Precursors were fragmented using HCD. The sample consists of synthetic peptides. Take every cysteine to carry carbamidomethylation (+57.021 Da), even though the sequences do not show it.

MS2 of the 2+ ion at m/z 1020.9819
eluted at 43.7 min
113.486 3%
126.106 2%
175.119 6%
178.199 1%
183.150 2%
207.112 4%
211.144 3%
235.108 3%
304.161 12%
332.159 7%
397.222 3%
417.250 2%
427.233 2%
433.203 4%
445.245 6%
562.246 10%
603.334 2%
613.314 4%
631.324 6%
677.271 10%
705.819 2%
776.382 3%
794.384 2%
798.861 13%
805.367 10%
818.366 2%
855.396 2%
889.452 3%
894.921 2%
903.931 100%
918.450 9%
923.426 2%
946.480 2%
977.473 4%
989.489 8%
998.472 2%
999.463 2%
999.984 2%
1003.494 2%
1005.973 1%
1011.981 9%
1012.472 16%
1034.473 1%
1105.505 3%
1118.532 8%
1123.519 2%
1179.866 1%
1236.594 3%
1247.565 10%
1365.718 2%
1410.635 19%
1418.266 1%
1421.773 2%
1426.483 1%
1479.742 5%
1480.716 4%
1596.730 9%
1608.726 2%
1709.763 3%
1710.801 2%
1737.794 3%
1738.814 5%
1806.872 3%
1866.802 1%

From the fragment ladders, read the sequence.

Since the precursor at m/z 1020.9819 has charge 2+, its neutral mass is 2039.949 Da.

Reading the y ions from the C-terminus, with water plus a proton (19.018) as the start:
y1 175.119: +156.101 = R
y2 304.161: +129.042 = E
y3 433.203: +129.042 = E
y4 562.246: +129.043 = E
y5 677.271: +115.025 = D
y6 805.367: +128.096 = K
y7 918.450: +113.083 = L/I
y8 989.489: +71.039 = A
y9 1118.532: +129.043 = E
y10 1247.565: +129.033 = E
y11 1410.635: +163.070 = Y
y12 1596.730: +186.095 = W
y14 1806.872: +210.142 = a gap, perhaps L/I + P
From the last y ion to the intact peptide (MH+): 234.08 = a gap, perhaps A + Y, or F + S, or M(+15.99) + S

Stepping through the b ions from the N-terminus, beginning from a proton (1.007):
b2 235.108: +234.101 = a gap, perhaps A + Y, or F + S, or H + P
b3 332.159: +97.051 = P
b4 445.245: +113.086 = L/I
b5 631.324: +186.079 = W
b6 794.384: +163.060 = Y
b7 923.426: +129.042 = E
b9 1123.519: +200.093 = a gap, perhaps A + E
b10 1236.594: +113.075 = L/I
b? 1737.794: +501.200 = a gap, left open
The whole peptide (MH+ - H2O) lies 285.15 above the last b ion, matching a gap, perhaps E + R, or V + W

So far the sequence reads [234.101 Da]PLWYEEALKDEEER, with masses in place of the unread parts. I and L are not distinguished.

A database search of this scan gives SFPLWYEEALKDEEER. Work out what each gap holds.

Gap 234.101 -> SF (234.100)
Its calculated mass is 2039.948 Da, and the precursor gives 2039.949.

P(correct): 0.99
Assigned peaks:
- y1, 175.12
- internal PL-CO, 183.15
- a2, 207.11
- internal PL, 211.14
- b2, 235.11
- y2, 304.16
- b3, 332.16
- internal PLW, 397.22
- a4, 417.25
- b4-H2O, 427.23
- y3, 433.20
- b4, 445.25
- y4, 562.25
- b5-H2O, 613.31
- b5, 631.32
- y5, 677.27
- y11++, 705.82
- b6-H2O, 776.38
- b6, 794.38
- y12++, 798.86
- y6, 805.37
- internal PLWYEE, 818.37
- y13++, 855.40
- y14-H2O++, 894.92
- y14++, 903.93
- y7, 918.45
- b7, 923.43
- y15++, 977.47
- y8, 989.49
- precursor-H2O++, 1011.98
- precursor-NH3++, 1012.47
- b8-H2O, 1034.47
- b9-H2O, 1105.51
- y9, 1118.53
- b9, 1123.52
- b10, 1236.59
- y10, 1247.57
- y11, 1410.64
- y12, 1596.73
- b14, 1737.79
- y14, 1806.87